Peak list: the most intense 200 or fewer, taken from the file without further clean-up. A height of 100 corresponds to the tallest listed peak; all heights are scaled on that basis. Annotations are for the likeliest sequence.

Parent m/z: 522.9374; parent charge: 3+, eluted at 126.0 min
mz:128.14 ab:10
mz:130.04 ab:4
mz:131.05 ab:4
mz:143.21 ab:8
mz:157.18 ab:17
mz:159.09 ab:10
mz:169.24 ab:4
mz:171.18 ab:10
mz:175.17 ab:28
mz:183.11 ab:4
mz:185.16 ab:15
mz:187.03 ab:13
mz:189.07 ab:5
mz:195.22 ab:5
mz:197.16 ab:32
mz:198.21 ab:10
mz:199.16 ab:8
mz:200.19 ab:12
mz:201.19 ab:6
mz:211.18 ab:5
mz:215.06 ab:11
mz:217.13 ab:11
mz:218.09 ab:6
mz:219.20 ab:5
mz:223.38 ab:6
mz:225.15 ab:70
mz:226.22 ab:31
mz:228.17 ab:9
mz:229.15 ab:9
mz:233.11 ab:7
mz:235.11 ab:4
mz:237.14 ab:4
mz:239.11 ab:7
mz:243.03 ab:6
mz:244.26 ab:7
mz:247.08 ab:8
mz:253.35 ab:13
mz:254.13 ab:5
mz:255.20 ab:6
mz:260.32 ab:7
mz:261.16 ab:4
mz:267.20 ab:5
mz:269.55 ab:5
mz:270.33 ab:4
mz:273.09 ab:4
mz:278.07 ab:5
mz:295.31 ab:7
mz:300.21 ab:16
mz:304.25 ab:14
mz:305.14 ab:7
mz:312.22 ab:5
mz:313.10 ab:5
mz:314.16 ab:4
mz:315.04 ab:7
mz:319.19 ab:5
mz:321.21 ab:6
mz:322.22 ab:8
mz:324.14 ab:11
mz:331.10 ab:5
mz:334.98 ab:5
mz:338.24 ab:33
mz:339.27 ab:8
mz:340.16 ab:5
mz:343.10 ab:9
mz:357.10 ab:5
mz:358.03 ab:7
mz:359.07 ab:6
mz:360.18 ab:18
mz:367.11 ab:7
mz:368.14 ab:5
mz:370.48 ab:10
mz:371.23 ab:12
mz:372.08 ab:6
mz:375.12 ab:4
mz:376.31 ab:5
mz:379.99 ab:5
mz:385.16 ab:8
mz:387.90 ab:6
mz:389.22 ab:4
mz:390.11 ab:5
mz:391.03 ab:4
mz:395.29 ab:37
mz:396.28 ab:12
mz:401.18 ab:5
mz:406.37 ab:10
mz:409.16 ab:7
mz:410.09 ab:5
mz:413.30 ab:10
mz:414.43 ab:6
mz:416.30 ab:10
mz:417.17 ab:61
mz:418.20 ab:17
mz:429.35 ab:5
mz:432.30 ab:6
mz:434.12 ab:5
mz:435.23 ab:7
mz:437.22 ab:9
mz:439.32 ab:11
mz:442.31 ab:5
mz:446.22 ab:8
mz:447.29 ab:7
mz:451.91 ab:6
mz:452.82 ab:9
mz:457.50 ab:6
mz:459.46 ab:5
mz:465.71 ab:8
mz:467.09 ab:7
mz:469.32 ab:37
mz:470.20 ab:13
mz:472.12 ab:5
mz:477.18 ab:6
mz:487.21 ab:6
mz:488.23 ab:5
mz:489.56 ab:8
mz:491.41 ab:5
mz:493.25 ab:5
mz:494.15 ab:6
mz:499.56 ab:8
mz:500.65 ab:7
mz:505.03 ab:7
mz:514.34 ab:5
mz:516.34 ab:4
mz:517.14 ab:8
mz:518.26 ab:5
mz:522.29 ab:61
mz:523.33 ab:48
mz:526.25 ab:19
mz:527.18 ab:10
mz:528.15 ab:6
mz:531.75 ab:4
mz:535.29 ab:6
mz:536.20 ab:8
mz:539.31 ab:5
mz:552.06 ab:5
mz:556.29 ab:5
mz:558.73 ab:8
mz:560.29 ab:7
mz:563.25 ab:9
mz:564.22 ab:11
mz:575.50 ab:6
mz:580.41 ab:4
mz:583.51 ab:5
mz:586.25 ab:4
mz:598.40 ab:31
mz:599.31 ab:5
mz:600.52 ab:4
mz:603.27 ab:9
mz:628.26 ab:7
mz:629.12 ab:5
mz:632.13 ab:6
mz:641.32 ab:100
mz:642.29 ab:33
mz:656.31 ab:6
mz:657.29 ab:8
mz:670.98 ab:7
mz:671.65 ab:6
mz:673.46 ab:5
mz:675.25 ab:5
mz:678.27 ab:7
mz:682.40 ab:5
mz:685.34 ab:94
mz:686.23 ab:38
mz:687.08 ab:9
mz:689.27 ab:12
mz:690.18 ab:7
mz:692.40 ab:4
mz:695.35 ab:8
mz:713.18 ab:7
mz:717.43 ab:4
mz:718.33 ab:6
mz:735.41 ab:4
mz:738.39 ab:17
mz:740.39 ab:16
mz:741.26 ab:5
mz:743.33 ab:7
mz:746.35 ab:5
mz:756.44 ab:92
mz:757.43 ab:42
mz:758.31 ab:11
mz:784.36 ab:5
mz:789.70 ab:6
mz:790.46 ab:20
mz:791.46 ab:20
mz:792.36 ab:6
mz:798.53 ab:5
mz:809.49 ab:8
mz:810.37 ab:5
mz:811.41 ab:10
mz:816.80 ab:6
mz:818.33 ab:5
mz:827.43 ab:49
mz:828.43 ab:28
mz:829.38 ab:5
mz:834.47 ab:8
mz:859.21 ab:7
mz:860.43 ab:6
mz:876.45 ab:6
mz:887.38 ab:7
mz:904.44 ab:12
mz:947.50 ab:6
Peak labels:
* 175.17 = y1 +R
* 322.22 = y2 +F
* 469.32 = y3 +F
* 598.40 = y4 +E
* 685.34 = y5 +S
* 756.44 = y6 +A
* 827.43 = y7 +A
* 225.15 = b2 +(+26)-VV
* 338.24 = b3 +I
* 395.29 = b4 +G
* 526.25 = b5 +M
* 641.32 = b6 +D
* 740.39 = b7 +V
* 811.41 = b8 +A
* 406.37 = b8(2+)
* 157.18 = y1-18
* 738.39 = y6-18
* 197.16 = a2
* 396.28 = b4 13C
* 470.20 = y3 13C
* 599.31 = y4 13C
* 642.29 = b6 13C
* 686.23 = y5 13C
* 741.26 = b7 13C
* 757.43 = y6 13C
* 828.43 = y7 13C
Suggested sequence: (+26)-VVIGMDVAASEFFR [very likely]
Monoisotopic mass: 1565.7912 Da
Mass error: -0.5 ppm
Backbone bonds with an ion: 12 of 13
From protein: Alpha-enolase (ENO1, P06733)
Residues: 240-253
Measured neutral mass: 1565.790 Da
Residues the ladder does not order: V1-V2

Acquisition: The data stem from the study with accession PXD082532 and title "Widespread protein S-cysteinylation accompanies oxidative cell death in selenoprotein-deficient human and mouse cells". Species in the dataset: Homo sapiens and Mus musculus. The study asks whether disrupting selenocysteine metabolism upstream of GPX4 drives oxidative cell death, measuring protein S-cysteinylation. PSTK-knockout human HT-1080 cells and Txnrd1-knockout mouse Pfa1 cells were treated with or without buthionine sulfoximine to deplete glutathione, in the presence of liproxstatin-1, and cysteinylated, NEM-capped and unmodified cysteines were quantified in the same run. Conditions of this sample: extract: in-gel tryptic digest. The protease here was trypsin. Instrument and fragmentation method: Orbitrap Fusion Lumos, HCD. Expect fragment mass errors of up to 0.5 m/z.